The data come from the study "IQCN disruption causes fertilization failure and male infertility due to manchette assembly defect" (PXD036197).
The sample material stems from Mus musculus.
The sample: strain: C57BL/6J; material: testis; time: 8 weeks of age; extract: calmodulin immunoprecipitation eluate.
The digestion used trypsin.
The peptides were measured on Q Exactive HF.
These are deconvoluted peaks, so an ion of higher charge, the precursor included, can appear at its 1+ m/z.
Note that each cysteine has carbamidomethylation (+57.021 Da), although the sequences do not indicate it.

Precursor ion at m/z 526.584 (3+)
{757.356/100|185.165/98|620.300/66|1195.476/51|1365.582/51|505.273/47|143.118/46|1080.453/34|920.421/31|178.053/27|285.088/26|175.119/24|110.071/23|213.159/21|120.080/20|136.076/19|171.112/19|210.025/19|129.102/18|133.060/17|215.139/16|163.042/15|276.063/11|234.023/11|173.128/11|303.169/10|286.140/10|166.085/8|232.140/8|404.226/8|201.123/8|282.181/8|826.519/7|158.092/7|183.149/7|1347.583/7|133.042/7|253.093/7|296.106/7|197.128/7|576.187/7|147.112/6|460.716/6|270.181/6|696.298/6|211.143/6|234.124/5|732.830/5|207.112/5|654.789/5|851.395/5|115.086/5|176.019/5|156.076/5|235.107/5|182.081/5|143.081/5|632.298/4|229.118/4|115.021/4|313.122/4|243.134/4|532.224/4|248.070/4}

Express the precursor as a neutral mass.
With 1.00728 as the proton mass, (m/z − 1.00728) × 3 = 1576.730 Da.

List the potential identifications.
IVGIDCYHDTTAGR [99%]

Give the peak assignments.
110.07 -> H immonium | 133.04 -> C(cam) immonium | 136.08 -> Y immonium | 143.12 -> int(GI-CO) | 158.09 -> y1-NH3 | 171.11 -> int(GI) | 175.12 -> y1 | 185.17 -> a2 | 201.12 -> int(ID-CO) | 213.16 -> b2 | 229.12 -> int(ID) | 232.14 -> y2 | 248.07 -> int(DC-CO) | 253.09 -> int(HD) | 270.18 -> b3 | 276.06 -> int(DC) | 286.14 -> int(GID) | 404.23 -> y4 | 460.72 -> y8^2 | 505.27 -> y5 | 576.19 -> int(DCYH) | 620.30 -> y6 | 654.79 -> y11^2 | 732.83 -> y13^2 | 757.36 -> y7 | 920.42 -> y8 | 1080.45 -> y9 | 1195.48 -> y10 | 1347.58 -> y12-H2O | 1365.58 -> y12